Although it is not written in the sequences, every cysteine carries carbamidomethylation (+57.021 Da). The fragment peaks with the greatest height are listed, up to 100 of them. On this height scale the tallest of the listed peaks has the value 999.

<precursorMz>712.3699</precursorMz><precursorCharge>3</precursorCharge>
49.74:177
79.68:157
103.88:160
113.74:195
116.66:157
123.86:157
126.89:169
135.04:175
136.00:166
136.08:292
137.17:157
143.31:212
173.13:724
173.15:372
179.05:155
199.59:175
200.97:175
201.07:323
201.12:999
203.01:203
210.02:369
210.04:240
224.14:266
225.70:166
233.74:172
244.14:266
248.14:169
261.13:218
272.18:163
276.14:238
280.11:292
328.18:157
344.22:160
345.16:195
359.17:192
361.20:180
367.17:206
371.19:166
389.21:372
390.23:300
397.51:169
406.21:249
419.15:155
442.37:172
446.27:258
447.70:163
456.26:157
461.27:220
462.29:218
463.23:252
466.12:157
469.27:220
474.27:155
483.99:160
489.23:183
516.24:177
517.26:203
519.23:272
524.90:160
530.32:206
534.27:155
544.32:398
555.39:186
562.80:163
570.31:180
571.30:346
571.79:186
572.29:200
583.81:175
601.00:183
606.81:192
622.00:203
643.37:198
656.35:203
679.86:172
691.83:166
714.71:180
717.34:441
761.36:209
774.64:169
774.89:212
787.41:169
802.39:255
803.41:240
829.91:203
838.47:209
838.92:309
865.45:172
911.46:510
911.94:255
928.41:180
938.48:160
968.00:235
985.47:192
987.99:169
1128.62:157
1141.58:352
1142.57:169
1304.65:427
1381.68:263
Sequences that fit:
* SLLFQIEYPEIEEGSKPR (fairly confident)
Molecular formula: C97H151N23O31
Theoretical neutral mass: 2134.0946 Da
Share of listed intensity explained: 21%
Backbone bonds with an ion: 6 of 17
Observed mass: 2134.088 Da
Identified fragments:
m/z 173.13: a2
m/z 201.12: b2
m/z 328.18: y6-H2O++
m/z 544.32: y5
m/z 571.30: y10++
m/z 656.35: y6-NH3
m/z 717.34: y12++
m/z 911.46: y15++
m/z 968.00: y16++
m/z 1141.58: y10
m/z 1304.65: y11

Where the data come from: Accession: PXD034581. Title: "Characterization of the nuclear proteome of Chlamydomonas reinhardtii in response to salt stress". The sample under study is from Chlamydomonas reinhardtii. Sample conditions: strain: CC-503 cw92 mt+; material: cells; extract: nuclear proteins; medium: TAP medium; time: 24 h. Proteins were subjected to digestion with trypsin. Measured on maXis.